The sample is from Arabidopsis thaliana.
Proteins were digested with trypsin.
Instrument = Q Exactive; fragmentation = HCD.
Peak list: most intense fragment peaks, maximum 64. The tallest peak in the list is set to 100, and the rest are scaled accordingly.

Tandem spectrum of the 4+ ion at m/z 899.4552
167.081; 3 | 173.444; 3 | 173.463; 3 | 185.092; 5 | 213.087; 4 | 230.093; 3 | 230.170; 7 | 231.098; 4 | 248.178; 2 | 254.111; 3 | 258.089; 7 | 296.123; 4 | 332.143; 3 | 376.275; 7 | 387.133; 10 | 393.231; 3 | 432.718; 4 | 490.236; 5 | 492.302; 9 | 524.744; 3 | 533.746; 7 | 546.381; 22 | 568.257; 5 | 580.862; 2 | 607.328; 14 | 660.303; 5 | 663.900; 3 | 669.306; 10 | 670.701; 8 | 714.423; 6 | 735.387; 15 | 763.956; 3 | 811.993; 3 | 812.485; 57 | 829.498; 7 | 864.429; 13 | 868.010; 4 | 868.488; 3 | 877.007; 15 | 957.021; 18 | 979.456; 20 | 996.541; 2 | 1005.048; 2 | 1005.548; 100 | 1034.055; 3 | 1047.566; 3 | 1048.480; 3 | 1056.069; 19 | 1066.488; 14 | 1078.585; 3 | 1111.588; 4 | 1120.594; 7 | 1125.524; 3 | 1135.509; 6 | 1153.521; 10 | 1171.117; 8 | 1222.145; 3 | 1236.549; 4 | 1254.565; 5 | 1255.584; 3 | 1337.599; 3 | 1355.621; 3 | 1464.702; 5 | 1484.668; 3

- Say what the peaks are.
  * 376.275 = y1 +K[TMT6plex]
* 546.381 = y3 +GL
* 829.498 = y6 +PAD
* 663.900 = y10^2
* 714.423 = y11^2 +T
* 763.956 = y12^2 +V
* 812.485 = y13^2 +P
* 877.007 = y14^2 +E
* 957.021 = y15^2 +C[Carbamidomethyl]
* 1005.548 = y16^2 +P
* 670.701 = y16^3
* 1056.069 = y17^2 +T
* 1120.594 = y18^2 +E
* 1171.117 = y19^2 +T
* 393.231 = b1 +[TMT6plex]-Y
* 492.302 = b2 +V
* 607.328 = b3 +D
* 735.387 = b4 +Q
* 864.429 = b5 +E
* 979.456 = b6 +D
* 1066.488 = b7 +S
* 1153.521 = b8 +S
* 1254.565 = b9 +T
* 1355.621 = b10 +T
* 1484.668 = b11 +E
* 868.488 = y14-NH3^2
* 996.541 = y16-H2O^2
* 1047.566 = y17-NH3^2
* 1111.588 = y18-H2O^2
* 1048.480 = b7-H2O
* 1135.509 = b8-H2O
* 1236.549 = b9-H2O
* 1337.599 = b10-H2O
* 1125.524 = a8
* 213.087 = int(TE-H2O)
* 230.093 = int(PC[Carbamidomethyl]-CO)
* 231.098 = int(TE)
* 258.089 = int(PC[Carbamidomethyl])
* 332.143 = int(TTE)
* 387.133 = int(PC[Carbamidomethyl]E)
* 230.170 = tag ion

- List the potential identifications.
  {"[TMT6plex]-YVDQEDSSTTETPC[Carbamidomethyl]EPVTEIVRPADGLK[TMT6plex]": "confident"}

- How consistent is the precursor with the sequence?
  With a calculated m/z of 899.4526, the error comes to +2.9 ppm.

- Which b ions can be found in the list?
  b1, b2, b3, b4, b5, b6, b7, b8, b9, b10 and b11.